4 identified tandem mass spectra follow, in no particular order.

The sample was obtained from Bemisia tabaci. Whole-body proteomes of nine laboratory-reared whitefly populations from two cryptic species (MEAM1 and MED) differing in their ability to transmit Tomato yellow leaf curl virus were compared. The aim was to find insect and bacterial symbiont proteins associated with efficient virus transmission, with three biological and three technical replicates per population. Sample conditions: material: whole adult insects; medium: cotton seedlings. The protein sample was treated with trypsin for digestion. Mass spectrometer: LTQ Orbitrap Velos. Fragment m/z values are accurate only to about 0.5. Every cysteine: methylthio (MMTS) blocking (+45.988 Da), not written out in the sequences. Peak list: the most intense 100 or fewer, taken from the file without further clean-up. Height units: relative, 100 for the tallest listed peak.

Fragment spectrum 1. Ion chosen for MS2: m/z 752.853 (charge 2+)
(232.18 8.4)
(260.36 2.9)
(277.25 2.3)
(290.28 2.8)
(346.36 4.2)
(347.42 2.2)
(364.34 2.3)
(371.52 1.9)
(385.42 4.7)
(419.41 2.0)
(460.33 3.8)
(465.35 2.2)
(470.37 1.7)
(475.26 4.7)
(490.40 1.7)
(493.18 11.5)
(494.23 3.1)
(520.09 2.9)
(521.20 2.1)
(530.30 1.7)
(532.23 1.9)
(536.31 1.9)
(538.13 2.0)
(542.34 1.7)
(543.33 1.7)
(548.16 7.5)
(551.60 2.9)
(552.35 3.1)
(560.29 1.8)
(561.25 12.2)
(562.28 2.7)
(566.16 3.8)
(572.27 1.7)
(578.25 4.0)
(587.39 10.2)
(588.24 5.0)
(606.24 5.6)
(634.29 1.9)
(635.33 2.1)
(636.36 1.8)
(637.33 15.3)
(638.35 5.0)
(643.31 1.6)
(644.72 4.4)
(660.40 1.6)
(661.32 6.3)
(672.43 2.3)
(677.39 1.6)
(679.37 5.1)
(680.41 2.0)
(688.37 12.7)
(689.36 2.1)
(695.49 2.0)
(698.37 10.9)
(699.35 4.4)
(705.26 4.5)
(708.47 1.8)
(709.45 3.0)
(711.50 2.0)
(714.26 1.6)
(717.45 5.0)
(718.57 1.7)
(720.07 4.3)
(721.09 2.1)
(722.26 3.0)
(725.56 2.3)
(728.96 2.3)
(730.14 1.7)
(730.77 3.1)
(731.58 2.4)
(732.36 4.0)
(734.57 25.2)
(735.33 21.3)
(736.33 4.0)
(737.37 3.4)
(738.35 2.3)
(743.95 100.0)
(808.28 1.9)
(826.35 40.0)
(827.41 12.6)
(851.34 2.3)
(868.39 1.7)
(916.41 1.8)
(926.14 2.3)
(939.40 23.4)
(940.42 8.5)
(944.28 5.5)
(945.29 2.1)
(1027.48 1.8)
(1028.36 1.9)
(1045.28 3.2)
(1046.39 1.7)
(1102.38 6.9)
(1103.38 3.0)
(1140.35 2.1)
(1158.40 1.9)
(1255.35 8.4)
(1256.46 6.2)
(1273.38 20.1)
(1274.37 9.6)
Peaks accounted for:
mz,ion
232.18,y2
460.33,y4
561.25,y5
698.37,y6
826.35,y8
939.40,y9
1102.38,y10
587.39,y11++
688.37,y13++
566.16,b5
944.28,b9
1045.28,b10
1273.38,b12
637.33,b12++
548.16,b5-H2O
661.32,b6-H2O
732.36,b7-H2O
1140.35,b11-H2O
1255.35,b12-H2O
743.95,prec-H2O++
562.28,y5 13C
699.35,y6 13C
827.41,y8 13C
940.42,y9 13C
945.29,b9 13C
1046.39,b10 13C
1103.38,y10 13C
1256.46,b12-H2O 13C
1274.37,b12 13C
ID: ESDAYLAGHTIDGR
Estimated confidence: firm

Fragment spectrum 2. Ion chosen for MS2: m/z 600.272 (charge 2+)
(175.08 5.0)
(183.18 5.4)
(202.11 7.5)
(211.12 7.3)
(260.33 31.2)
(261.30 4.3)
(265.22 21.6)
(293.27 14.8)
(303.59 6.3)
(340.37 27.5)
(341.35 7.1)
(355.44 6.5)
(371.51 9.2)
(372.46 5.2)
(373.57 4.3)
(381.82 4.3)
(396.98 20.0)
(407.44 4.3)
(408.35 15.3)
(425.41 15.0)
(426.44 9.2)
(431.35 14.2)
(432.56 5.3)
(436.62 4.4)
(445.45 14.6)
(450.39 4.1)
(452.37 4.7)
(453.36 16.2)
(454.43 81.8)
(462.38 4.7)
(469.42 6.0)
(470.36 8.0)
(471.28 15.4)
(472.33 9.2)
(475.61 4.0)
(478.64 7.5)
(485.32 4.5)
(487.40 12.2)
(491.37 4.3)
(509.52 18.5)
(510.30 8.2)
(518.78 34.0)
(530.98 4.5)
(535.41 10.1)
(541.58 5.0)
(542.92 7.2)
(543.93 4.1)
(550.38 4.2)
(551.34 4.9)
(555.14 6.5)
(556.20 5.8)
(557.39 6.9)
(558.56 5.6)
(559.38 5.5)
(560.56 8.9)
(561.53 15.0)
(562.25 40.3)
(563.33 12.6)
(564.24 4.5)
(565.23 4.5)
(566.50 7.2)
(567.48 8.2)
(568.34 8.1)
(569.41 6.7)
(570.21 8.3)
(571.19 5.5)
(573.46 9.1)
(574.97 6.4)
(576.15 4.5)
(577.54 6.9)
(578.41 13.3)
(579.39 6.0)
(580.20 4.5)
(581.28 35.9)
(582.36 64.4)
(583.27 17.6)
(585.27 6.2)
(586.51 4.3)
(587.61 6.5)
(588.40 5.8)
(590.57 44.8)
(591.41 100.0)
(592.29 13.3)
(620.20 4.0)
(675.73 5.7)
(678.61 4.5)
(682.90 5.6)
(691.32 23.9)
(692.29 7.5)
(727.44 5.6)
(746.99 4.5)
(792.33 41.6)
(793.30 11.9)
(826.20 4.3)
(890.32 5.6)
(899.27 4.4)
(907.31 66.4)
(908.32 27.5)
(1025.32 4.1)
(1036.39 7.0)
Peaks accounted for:
mz,ion
175.08,y1
431.35,y3
562.25,y4
691.32,y5
792.33,y6
396.98,y6++
907.31,y7
454.43,y7++
518.78,y8++
293.27,b2
408.35,b3
1025.32,b8
620.20,b5-H2O
265.22,a2
591.41,prec-H2O++
563.33,y4 13C
692.29,y5 13C
793.30,y6 13C
908.32,y7 13C
ID: YEDTEMQKR
Estimated confidence: firm

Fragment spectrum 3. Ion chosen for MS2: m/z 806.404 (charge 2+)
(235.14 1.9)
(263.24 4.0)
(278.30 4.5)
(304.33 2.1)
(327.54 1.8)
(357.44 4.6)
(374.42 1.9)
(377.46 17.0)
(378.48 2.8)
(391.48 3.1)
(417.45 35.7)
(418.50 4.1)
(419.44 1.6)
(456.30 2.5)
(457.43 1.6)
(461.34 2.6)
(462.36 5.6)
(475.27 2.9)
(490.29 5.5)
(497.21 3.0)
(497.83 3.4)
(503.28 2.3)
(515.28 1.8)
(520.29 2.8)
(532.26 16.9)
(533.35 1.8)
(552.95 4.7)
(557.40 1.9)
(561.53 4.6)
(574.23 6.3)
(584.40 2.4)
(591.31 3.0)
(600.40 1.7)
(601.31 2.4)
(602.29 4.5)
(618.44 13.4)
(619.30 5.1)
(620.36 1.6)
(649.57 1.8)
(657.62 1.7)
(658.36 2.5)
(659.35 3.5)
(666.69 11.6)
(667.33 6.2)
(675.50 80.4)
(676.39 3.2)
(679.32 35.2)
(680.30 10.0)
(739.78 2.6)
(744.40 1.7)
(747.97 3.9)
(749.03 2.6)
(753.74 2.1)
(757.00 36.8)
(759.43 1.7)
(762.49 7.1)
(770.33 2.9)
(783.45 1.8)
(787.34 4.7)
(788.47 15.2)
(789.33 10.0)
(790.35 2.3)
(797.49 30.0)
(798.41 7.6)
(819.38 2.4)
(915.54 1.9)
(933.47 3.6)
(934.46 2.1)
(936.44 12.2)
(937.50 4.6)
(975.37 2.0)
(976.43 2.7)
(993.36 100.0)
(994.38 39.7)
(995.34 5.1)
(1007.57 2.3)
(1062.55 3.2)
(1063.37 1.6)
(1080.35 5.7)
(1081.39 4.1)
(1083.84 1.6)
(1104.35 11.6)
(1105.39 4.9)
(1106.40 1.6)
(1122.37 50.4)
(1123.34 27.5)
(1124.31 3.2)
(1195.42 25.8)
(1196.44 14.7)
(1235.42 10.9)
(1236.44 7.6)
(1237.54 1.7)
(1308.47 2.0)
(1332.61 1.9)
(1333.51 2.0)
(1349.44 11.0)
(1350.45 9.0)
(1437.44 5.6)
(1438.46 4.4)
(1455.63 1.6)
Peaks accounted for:
mz,ion
417.45,y3
532.26,y4
679.32,y5
936.44,y7
993.36,y8
497.21,y8++
1122.37,y9
1235.42,y10
618.44,y10++
1349.44,y11
675.50,y11++
757.00,y12++
263.24,b2
490.29,b4
933.47,b8
1080.35,b9
1195.42,b10
1437.44,b12
976.43,y8-NH3
1104.35,y9-H2O
601.31,b5-H2O
602.29,b5-NH3
658.36,b6-H2O
659.35,b6-NH3
787.34,b7-H2O
1062.55,b9-H2O
591.31,a5
797.49,prec-H2O++
418.50,y3 13C
533.35,y4 13C
680.30,y5 13C
934.46,b8 13C
937.50,y7 13C
994.38,y8 13C
1081.39,b9 13C
1123.34,y9 13C
1196.44,b10 13C
1236.44,y10 13C
1350.45,y11 13C
1438.46,b12 13C
ID: VYNLEGEKFDLER
Estimated confidence: firm

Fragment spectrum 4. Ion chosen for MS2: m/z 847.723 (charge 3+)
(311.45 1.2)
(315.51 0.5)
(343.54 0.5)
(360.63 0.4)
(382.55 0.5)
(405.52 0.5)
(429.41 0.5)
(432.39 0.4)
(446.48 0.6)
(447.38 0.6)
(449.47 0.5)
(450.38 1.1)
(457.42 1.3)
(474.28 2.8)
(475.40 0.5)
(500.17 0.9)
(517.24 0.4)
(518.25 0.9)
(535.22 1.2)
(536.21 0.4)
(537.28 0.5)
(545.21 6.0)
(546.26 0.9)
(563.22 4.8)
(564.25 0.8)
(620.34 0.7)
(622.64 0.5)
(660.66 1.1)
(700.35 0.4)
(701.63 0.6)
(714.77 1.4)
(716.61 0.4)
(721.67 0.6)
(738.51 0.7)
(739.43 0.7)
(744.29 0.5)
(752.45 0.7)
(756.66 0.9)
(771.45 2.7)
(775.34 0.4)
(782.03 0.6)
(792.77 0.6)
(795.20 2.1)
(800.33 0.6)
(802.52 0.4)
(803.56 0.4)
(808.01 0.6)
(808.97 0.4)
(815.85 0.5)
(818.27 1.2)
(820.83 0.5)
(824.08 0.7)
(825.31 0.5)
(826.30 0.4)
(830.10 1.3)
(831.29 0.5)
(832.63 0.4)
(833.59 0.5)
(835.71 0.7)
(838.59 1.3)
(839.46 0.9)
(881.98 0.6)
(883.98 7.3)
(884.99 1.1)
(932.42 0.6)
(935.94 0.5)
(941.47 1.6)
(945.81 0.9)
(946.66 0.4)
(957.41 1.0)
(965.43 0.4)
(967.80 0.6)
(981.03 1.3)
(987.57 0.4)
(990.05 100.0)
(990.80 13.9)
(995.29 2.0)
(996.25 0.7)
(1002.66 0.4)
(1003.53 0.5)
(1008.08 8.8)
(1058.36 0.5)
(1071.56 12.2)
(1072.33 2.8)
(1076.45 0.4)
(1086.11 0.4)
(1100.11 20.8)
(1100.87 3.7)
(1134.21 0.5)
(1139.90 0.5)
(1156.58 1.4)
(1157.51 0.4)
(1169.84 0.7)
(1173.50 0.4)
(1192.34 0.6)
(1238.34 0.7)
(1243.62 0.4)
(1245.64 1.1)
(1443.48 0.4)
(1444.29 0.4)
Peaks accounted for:
mz,ion
883.98,y15++
990.05,y17++
1071.56,y18++
1100.11,y19++
771.45,y20+++
795.20,y21+++
563.22,b6
545.21,b6-H2O
546.26,b6-H2O 13C
564.25,b6 13C
ID: ASALGYPDPINPSYEATSEMYHK
Estimated confidence: good